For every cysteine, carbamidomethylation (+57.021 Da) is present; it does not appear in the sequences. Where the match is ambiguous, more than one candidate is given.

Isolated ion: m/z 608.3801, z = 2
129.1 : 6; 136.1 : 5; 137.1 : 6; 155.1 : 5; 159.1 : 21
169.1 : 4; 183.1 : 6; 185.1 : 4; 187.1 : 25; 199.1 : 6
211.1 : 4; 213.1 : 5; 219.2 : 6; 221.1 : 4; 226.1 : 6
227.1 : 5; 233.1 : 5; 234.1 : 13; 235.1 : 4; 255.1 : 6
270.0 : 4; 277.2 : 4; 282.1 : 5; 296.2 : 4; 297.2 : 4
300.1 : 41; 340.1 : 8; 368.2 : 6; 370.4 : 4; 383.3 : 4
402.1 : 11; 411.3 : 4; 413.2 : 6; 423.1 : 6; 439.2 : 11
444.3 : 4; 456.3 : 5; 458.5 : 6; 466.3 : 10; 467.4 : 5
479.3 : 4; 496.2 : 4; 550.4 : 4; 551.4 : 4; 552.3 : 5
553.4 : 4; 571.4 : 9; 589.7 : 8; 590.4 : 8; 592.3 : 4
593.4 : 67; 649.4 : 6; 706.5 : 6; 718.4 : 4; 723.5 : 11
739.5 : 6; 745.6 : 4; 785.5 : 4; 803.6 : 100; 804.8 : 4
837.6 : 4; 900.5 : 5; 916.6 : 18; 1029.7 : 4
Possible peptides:
- SVILPLPQNVK[+8.0142] [0.99]
Modifications: a heavy SILAC label on K11; Calculated monoisotopic mass: 1214.7478 Da; Share of listed intensity explained: 56%; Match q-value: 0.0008; Measured neutral mass: 1214.746 Da
Fragment annotation: 137.1 [y1-18]; 155.1 [y1]; 159.1 [a2]; 169.1 [b2-18]; 187.1 [b2]; 282.1 [b3-18]; 300.1 [b3]; 402.1 [y7^2]; 413.2 [b4]; 479.3 [y4-17]; 593.4 [y5]; 706.5 [y6]; 785.5 [y7-18]; 803.6 [y7]; 804.8 [y7 isotope]; 916.6 [y8]; 1029.7 [y9]

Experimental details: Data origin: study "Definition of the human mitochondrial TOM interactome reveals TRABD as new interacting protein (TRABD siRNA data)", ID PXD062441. Material from Homo sapiens was analysed. Recorded for this sample: strain: HEK293 Flp-In T-REx; material: whole cell lysate; medium: SILAC DMEM high glucose with 10% dialyzed FBS; time: 72 h after siRNA transfection; silac mix: TRABD siRNA versus non-targeting siRNA. Protein digestion was performed with trypsin. Fragmentation: HCD; instrument: Orbitrap Ascend. The fragment scans are low resolution (about ±0.5 m/z).